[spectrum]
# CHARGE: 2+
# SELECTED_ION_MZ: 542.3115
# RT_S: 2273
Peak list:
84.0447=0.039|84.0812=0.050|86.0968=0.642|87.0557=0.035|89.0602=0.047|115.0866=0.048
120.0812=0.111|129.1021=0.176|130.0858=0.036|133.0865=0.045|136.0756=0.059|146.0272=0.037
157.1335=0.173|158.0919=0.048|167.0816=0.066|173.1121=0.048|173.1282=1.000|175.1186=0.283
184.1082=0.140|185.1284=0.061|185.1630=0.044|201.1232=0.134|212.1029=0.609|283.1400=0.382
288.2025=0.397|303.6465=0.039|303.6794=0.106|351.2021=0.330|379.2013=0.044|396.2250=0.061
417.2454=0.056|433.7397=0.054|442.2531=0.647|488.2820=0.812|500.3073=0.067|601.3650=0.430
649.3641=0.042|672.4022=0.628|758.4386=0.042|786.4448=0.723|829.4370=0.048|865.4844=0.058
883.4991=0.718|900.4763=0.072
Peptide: SLPNAIAEIR (firm, 99%)
PTMs: none
Cleavages seen: 8 of 9
Fragment assignments:
a(2)	173.1282
y(4)	488.2820
y(7)	786.4448
y(8)	883.4991
y(8)^2	442.2531
imm(L/I)	86.0968
y(6)	672.4022
int(PN)	212.1029
y(5)	601.3650
y(2)	288.2025
int(PNA)	283.1400
y(1)	175.1186
int(AI-CO)	157.1335
int(PN-CO)	184.1082
b(2)	201.1232
int(AI)	185.1284
int(LPNA)	396.2250
y(8)-H2O	865.4844
y(3)	417.2454
y(8)-NH3^2	433.7397
y(1)-NH3	158.0919
b(7)-H2O	649.3641
imm(E-H2O)	84.0447
imm(N)	87.0557

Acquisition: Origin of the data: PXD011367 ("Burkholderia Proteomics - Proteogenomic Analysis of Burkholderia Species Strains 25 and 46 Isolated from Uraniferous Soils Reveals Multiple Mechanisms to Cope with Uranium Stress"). Species: Burkholderia sp. H5.7(2011). The proteins were cleaved with trypsin. Source instrument: Q Exactive.